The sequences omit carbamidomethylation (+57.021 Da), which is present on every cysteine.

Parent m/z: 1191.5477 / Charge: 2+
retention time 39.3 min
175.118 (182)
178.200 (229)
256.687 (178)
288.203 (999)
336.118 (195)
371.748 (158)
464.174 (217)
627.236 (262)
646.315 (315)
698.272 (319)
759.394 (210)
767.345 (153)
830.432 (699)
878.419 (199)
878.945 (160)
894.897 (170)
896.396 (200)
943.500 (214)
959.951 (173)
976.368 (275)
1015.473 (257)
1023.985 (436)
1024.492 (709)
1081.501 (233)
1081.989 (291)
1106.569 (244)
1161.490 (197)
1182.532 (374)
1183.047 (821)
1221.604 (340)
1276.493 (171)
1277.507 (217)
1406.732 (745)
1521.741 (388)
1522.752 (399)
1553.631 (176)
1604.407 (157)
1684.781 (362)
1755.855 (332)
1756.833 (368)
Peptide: GYDQYAYDGKDYIALNEDLR - 99%
Modifications: none | Cleavages seen: 15 of 19 | Measured neutral mass: 2381.081 Da | Order taken from the database: G1-Y2, G9-K10, N16-D18
Peak annotations: 175.118 is y1, 288.203 is y2, 646.315 is y5, 759.394 is y6, 830.432 is y7, 943.500 is y8, 1106.569 is y9, 1221.604 is y10, 1406.732 is y12, 1521.741 is y13, 1684.781 is y14, 1755.855 is y15, 878.419 is y15++, 959.951 is y16++, 1023.985 is y17++, 1081.501 is y18++, 336.118 is b3, 464.174 is b4, 627.236 is b5, 698.272 is b6, 976.368 is b8, 1161.490 is b10, 1276.493 is b11, 1015.473 is y17-NH3++, 1182.532 is prec-H2O++, 1183.047 is prec-NH3++, 1024.492 is y17++ M+1, 1277.507 is b11 M+1, 1522.752 is y13 M+1

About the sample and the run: The sample: run type: standard. The data were collected using HCD fragmentation. The sample consists of synthetic peptides.